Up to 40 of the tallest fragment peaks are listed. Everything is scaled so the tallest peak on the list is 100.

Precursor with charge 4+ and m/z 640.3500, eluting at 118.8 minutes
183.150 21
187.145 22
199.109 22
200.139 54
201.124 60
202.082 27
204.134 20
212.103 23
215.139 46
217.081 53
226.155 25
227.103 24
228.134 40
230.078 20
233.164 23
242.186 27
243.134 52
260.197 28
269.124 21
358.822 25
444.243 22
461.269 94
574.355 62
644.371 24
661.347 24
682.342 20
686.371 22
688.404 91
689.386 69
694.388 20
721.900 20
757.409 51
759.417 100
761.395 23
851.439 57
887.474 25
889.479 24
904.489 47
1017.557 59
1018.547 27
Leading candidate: KISELDAFLKEPALNEAN(+0.98)LSNLK, weak or KISELDAFLKEPALNEANLSNLK as its M+1 isotope, very weak or KISELDAFLKEPALN(+0.98)EANLSNLK, very weak
Source protein: Proteasome activator complex subunit 1 (PSME1, Q06323)
Fragment ions for the first candidate:
461.269: y4
689.386: y6
574.355: y5
1017.557: b9
757.409: b7
904.489: b8
260.197: y2
242.186: b2
686.371: b6
444.243: y4-17
721.900: b13^2

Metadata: Organism(s): Homo sapiens. Sample details: material: lymph node metastasis tissue; clinical group: metastatic melanoma; extract: tryptic peptides, SCX fractionated; method: nano-LC C18, Q Exactive top10 DDA; fraction: SCX fraction 500 mM KCl. The peptides come from proteins digested with trypsin. MS/MS fragmentation: HCD.